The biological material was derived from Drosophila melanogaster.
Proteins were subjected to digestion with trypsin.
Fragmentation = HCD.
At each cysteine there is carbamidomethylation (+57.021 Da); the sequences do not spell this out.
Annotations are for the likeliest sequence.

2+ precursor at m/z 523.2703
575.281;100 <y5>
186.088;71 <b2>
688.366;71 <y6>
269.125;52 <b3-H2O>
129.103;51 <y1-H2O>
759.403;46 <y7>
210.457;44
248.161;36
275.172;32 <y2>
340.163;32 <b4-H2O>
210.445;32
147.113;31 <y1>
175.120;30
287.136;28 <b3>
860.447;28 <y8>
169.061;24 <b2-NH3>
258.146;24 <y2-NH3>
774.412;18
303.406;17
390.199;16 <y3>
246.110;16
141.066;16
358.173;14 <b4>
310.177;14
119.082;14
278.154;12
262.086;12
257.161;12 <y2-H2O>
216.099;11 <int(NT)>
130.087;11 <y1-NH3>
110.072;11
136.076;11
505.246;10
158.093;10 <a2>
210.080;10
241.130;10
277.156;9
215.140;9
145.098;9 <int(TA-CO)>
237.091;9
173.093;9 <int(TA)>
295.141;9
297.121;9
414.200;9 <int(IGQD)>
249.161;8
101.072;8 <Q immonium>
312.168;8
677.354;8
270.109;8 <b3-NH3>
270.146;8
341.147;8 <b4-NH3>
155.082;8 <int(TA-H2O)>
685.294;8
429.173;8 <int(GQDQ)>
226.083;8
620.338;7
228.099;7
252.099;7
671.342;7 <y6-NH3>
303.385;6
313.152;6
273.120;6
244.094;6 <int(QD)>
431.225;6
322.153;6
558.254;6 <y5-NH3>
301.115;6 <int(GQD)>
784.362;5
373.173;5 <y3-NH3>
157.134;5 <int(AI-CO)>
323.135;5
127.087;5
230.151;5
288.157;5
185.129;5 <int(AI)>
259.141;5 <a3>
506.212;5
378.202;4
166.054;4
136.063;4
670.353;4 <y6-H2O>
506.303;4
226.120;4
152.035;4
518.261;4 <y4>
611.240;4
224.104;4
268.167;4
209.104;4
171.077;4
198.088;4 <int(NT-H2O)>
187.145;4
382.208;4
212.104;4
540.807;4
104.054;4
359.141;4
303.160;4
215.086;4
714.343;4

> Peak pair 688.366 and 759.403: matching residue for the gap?
Observed difference: 71.037. Matching residue: alanine (A). Residue mass: 71.037.

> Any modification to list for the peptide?
None.

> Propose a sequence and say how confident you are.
{"ANTAIGQDQK": "99%"}

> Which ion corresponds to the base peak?
The signal at m/z 575.281 is annotated y5: the last 5 residues (GQDQK), charge 1+.

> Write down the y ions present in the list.
y1, y2, y3, y4, y5, y6, y7 and y8.

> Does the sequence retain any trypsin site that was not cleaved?
There are none.